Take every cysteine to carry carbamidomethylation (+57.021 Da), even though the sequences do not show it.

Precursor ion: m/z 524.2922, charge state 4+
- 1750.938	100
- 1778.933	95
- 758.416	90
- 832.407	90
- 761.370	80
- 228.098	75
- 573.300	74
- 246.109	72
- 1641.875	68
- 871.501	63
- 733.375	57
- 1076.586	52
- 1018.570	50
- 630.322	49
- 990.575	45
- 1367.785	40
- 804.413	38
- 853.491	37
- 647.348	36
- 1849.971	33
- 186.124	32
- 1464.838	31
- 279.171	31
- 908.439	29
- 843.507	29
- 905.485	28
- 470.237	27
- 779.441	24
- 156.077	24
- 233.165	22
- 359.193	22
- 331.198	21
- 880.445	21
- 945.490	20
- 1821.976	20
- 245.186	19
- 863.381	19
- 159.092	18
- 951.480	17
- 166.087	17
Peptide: SRSLEGKIFPSERPGHALL (near certain, 99%)
Modified residues: none | Elemental formula: C93H152N28O27 | Theoretical neutral mass: 2093.1382 Da | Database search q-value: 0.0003 | Protein: Putative aldehyde dehydrogenase family 7 member A1 homolog (alh-9, P46562)
Interpreted peaks:
* 245.186 = y2
* 1076.586 = y10
* 1464.838 = y13
* 573.300 = b5
* 630.322 = b6
* 758.416 = b7
* 871.501 = b8
* 1018.570 = b9
* 1641.875 = b15
* 1778.933 = b16
* 1849.971 = b17
* 853.491 = b8-H2O
* 843.507 = a8
* 990.575 = a9
* 1750.938 = a16
* 1821.976 = a17
* 470.237 = internal PSER

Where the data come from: The sample analysed here came from Caenorhabditis elegans. Sample details: strain: syp-4::ha(ie29); gfp::cosa-1(meIs8); genotype: HA-tagged SYP-4, GFP-tagged COSA-1; material: meiotic nuclei from germline; time: young adult (48 hours after L1); medium: peptone-enriched nematode growth medium with E. coli OP50; treatment: bait: anti-HA antibody (SYP-4::HA); extract: anti-HA immunoprecipitation, in-gel digestion. Enzyme used for proteolysis: chymotrypsin.